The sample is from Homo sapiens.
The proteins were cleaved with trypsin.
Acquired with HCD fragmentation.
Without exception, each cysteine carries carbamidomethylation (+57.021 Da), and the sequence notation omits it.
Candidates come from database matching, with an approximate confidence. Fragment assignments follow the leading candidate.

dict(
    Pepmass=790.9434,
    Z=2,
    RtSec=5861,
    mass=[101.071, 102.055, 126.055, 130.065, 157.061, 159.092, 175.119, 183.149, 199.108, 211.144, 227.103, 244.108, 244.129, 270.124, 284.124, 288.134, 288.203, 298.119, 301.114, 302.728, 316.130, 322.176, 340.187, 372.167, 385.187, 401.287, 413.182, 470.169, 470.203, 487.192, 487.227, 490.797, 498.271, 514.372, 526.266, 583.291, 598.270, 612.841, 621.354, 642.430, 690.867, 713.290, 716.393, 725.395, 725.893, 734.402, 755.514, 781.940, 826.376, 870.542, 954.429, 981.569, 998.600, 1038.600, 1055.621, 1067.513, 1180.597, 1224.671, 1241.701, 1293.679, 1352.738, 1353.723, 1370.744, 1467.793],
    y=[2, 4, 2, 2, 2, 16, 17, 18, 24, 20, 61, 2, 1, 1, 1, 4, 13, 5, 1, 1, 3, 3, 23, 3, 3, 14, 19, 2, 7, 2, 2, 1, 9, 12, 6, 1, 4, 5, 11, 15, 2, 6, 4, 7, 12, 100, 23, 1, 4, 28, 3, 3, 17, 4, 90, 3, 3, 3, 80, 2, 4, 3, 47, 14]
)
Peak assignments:
- 175.119: y1
- 288.203: y2
- 401.287: y3
- 514.372: y4
- 642.430: y5
- 755.514: y6
- 870.542: y7
- 998.600: y8
- 1055.621: y9
- 1241.701: y10
- 621.354: y10^2
- 1370.744: y11
- 1467.793: y12
- 734.402: y12^2
- 211.144: b2
- 340.187: b3
- 526.266: b4
- 583.291: b5
- 826.376: b7
- 1067.513: b9
- 1180.597: b10
- 1293.679: b11
- 981.569: y8-NH3
- 490.797: y8-H2O^2
- 1038.600: y9-NH3
- 1224.671: y10-NH3
- 612.841: y10-NH3^2
- 1352.738: y11-H2O
- 1353.723: y11-NH3
- 725.395: y12-H2O^2
- 725.893: y12-NH3^2
- 322.176: b3-H2O
- 183.149: a2
- 498.271: a4
- 781.940: precursor-H2O^2
- 199.108: int. PE-CO
- 227.103: int. PE
- 244.108: int. WG
- 288.134: int. EW-CO
- 298.119: int. EW-H2O
- 301.114: int. GQD
- 316.130: int. EW
- 372.167: int. WGQ
- 413.182: int. PEW
- 470.203: int. PEWG
- 487.192: int. WGQD
- 713.290: int. PEWGQD
- 101.071: immonium Q
- 102.055: immonium E
- 159.092: immonium W
Best hit: IPEWGQDLQLLLR
Match probability: 99%
Modifications: none | Theoretical neutral mass: 1579.8722 Da | Mass error: +0.0 ppm | Explained intensity: 96% | Bonds covered: 12 of 12 | Protein match: Protein-glutamine gamma-glutamyltransferase Z (TGM7, Q96PF1) | Precursor neutral mass: 1579.872 Da